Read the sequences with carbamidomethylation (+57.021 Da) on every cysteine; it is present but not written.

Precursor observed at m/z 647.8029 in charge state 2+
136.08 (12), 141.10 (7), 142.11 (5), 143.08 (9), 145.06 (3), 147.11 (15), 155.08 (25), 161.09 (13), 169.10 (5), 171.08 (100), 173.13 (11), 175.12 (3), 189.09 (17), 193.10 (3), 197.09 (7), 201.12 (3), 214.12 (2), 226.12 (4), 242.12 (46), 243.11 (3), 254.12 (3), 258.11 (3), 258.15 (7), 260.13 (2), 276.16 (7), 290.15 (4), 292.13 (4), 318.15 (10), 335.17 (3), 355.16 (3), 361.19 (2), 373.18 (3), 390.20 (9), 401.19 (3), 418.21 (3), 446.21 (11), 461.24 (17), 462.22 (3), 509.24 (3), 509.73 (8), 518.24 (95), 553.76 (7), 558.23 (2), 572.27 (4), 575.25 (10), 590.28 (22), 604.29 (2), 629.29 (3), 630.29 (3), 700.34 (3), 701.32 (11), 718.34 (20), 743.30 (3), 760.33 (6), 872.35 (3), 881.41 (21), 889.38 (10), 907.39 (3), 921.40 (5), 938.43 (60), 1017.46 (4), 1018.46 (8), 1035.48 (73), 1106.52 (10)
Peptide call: STAPGYQEANEK (confidence 99%)
Modified residues: none | Formula: C54H83N15O22 | Precursor mass error: +5.8 ppm | Bond coverage: 11 of 11 | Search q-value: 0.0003 | Protein: Glutathione S-transferase delta (GST delta, Q60GK5) | Order taken from the database: none
Peak annotations: 147.11 is y1 | 276.16 is y2 | 390.20 is y3 | 461.24 is y4 | 590.28 is y5 | 718.34 is y6 | 881.41 is y7 | 938.43 is y8 | 1035.48 is y9 | 518.24 is y9 2+ | 1106.52 is y10 | 553.76 is y10 2+ | 604.29 is y11 2+ | 189.09 is b2 | 260.13 is b3 | 258.15 is y2-H2O | 373.18 is y3-NH3 | 572.27 is y5-H2O | 700.34 is y6-H2O | 701.32 is y6-NH3 | 921.40 is y8-NH3 | 1017.46 is y9-H2O | 1018.46 is y9-NH3 | 509.24 is y9-H2O 2+ | 509.73 is y9-NH3 2+ | 171.08 is b2-H2O | 242.12 is b3-H2O | 161.09 is a2 | 141.10 is AP-CO internal | 155.08 is PG internal | 169.10 is AP internal | 226.12 is APG internal | 258.11 is QE internal | 292.13 is YQ internal | 318.15 is PGY internal | 446.21 is PGYQ internal | 575.25 is PGYQE internal | 136.08 is imm(Y)

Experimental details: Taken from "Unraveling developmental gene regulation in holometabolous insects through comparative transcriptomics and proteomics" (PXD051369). The sample derives from Bombyx mori. Sample conditions: material: whole animal; time: egg, freshly laid (white); stage: egg. The protease here was trypsin. Which instrument and fragmentation? Orbitrap Exploris 480 and HCD.